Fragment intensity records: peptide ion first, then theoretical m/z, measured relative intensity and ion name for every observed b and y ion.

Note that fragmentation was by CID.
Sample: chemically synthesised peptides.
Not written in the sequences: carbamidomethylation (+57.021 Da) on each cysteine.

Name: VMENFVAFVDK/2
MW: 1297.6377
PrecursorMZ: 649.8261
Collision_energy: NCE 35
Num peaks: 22
231.1162 120 b_2
262.1397 130 y_2
360.1588 80 b_3
361.2082 170 y_3
413.2289 10 y_7++
470.2504 20 y_8++
474.2017 60 b_4
508.2766 350 y_4
534.7717 120 y_9++
579.3137 639 y_5
600.2919 270 y_10++
621.2701 669 b_5
678.3821 490 y_6
720.3385 140 b_6
791.3756 100 b_7
825.4505 200 y_7
938.4440 90 b_8
939.4935 360 y_8
1037.5125 140 b_9
1068.5360 999 y_9
1152.5394 60 b_10
1199.5765 60 y_10

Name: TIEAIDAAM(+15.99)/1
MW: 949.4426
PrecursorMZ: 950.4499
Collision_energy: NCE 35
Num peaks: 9
415.2187 140 b_4
423.1544 193 y_4
528.3028 158 b_5
536.2385 158 y_5
607.2756 263 y_6
643.3297 280 b_6
714.3668 596 b_7
736.3182 350 y_7
785.4039 999 b_8

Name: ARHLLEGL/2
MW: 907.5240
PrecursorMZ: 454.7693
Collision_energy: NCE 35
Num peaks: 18
132.1019 40 y_1
189.1234 130 y_2
228.1455 60 b_2
239.6479 20 b_4++
296.1899 130 b_5++
318.1660 110 y_3
341.2001 20 y_6++
360.7112 999 b_6++
365.2044 80 b_3
389.2219 729 b_7++
419.2507 30 y_7++
431.2500 250 y_4
478.2885 350 b_4
544.3341 60 y_5
591.3726 599 b_5
681.3930 80 y_6
720.4152 260 b_6
777.4366 90 b_7

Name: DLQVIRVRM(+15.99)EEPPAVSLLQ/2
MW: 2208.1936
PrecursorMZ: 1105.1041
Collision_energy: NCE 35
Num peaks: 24
456.2453 10 b_4
460.2766 10 y_4
559.3450 21 y_5
693.3639 21 b_11++
725.4304 31 b_6
727.4349 21 y_7
790.4167 21 b_13++
824.4876 999 y_8
825.9352 281 b_14++
875.4694 31 b_15++
877.4851 21 y_15++
918.9855 21 b_16++
927.0193 21 y_16++
953.5302 62 y_9
975.5275 52 b_17++
980.6000 62 b_8
991.0486 21 y_17++
1032.0696 229 b_18++
1047.5906 791 y_18++
1082.5729 73 y_10
1127.6354 52 b_9
1256.6780 166 b_10
1385.7094 302 y_12
1484.7777 10 y_13

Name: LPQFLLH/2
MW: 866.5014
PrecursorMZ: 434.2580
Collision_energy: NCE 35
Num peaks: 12
156.0768 100 y_1
211.1441 60 b_2
269.1608 30 y_2
329.1896 40 y_5++
377.7159 999 y_6++
382.2449 40 y_3
486.2711 20 b_4
529.3133 100 y_4
599.3552 30 b_5
657.3719 110 y_5
712.4392 70 b_6
754.4246 60 y_6

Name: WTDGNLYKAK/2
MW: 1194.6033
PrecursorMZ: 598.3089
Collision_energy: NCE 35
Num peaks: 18
218.1499 55 y_2
288.1343 111 b_2
346.2449 83 y_3
397.2320 55 y_7++
403.1612 111 b_3
454.7455 194 y_8++
505.2693 194 y_9++
509.3082 194 y_4
525.2562 55 b_9++
574.2256 28 b_5
622.3923 83 y_5
687.3097 55 b_6
736.4352 55 y_6
793.4567 444 y_7
908.4836 999 y_8
978.4680 55 b_8
1009.5313 250 y_9
1049.5051 166 b_9

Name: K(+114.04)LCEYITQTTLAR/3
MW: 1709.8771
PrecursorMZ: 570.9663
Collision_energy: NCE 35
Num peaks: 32
175.1190 30 y_1
230.6475 80 y_4++
246.1561 180 y_2
281.1714 20 y_5++
345.2007 110 y_6++
356.2292 200 b_2
359.2401 360 y_3
395.7245 699 y_7++
404.6865 180 b_5++
452.2665 150 y_8++
460.2878 659 y_4
461.2286 999 b_6++
511.7524 919 b_7++
516.2599 100 b_3
533.7982 60 y_9++
561.3355 899 y_5
575.7817 20 b_8++
598.3195 40 y_10++
626.3055 480 b_9++
645.3025 110 b_4
676.8294 330 b_10++
678.3348 110 y_11++
689.3940 450 y_6
733.3714 310 b_11++
734.8768 40 y_12++
768.8900 180 b_12++
790.4418 549 y_7
808.3658 480 b_5
903.5258 40 y_8
921.4499 699 b_6
1022.4976 120 b_7
1150.5562 30 b_8

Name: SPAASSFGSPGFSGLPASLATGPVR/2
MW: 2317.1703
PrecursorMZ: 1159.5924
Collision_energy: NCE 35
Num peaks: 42
371.2401 10 y_3
414.1983 10 b_5
428.2616 50 y_4
501.2303 10 b_6
529.3093 60 y_5
600.3464 110 y_6
613.3486 10 y_13++
648.2988 20 b_7
686.8828 40 y_14++
705.3203 20 b_8
713.4304 40 y_7
763.9199 60 y_16++
792.3522 100 b_9
800.4625 110 y_8
871.4996 30 y_9
909.4809 20 y_19++
946.4265 10 b_11
952.9969 10 y_20++
968.5524 909 y_10
996.5129 30 y_21++
1032.0315 40 y_22++
1081.6365 50 y_11
1093.4949 70 b_12
1116.0764 10 y_24++
1138.6578 150 y_12
1180.5270 20 b_13
1225.6899 250 y_13
1237.5483 20 b_14
1350.6324 230 b_15
1372.7583 50 y_14
1429.7798 50 y_15
1518.7223 30 b_17
1526.8325 999 y_16
1605.7544 20 b_18
1613.8646 120 y_17
1670.8860 200 y_18
1718.8384 30 b_19
1789.8755 20 b_20
1817.9545 60 y_19
1890.9232 20 b_21
1904.9865 30 y_20
1992.0186 20 y_21

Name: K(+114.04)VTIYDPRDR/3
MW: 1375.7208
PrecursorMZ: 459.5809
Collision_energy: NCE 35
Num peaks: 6
175.1190 30 y_1
272.1535 999 y_4++
342.2136 10 b_2
518.2645 60 y_8++
556.3453 10 b_4
834.4356 230 b_6